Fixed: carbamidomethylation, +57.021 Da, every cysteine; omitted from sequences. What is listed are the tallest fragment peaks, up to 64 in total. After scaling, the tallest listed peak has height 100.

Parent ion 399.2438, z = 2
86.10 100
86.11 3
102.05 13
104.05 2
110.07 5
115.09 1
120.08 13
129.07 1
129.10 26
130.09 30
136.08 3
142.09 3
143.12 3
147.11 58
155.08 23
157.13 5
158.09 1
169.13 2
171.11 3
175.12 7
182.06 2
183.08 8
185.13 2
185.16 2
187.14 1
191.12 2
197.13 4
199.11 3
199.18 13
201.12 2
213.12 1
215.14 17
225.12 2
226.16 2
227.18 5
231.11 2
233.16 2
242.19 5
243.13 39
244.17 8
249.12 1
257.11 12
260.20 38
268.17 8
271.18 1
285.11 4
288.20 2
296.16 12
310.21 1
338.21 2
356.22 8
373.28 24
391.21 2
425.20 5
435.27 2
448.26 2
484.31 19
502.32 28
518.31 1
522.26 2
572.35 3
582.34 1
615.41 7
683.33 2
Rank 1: [Gln->pyro-Glu]-QLAEILK
Confidence in the match: 0.45
Competing matches: [Gln->pyro-Glu]-QLAIELK 0.15; [Gln->pyro-Glu]-QLALELK 0.15; other 0.25
Peak labels for the leading candidate: 86.10 (Imm-L/I), 147.11 (y1), 243.13 (internal-EI), 260.20 (y2), 130.09 (y1-NH3), 502.32 (y4), 129.10 (y1-H2O), 373.28 (y3), 484.31 (y4-H2O), 215.14 (internal-EI-CO), 102.05 (Imm-E), 199.18 (internal-IL-CO), 296.16 (b3), 356.22 (internal-EIL), 268.17 (a3), 242.19 (y2-H2O), 425.20 (b4), 157.13 (internal-LA-CO), 227.18 (internal-IL), 197.13 (a2), 225.12 (b2), 185.13 (internal-LA), 338.21 (internal-EIL-H2O)

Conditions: The sample analysed here came from Zalophus californianus. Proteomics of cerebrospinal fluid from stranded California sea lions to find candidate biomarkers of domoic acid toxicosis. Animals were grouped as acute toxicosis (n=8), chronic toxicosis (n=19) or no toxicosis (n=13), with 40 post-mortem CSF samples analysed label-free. Sample conditions: material: cerebrospinal fluid; setting: stranded animals in rehabilitation, collected post-mortem. Enzyme: trypsin. Spectrometer: Orbitrap Fusion Lumos.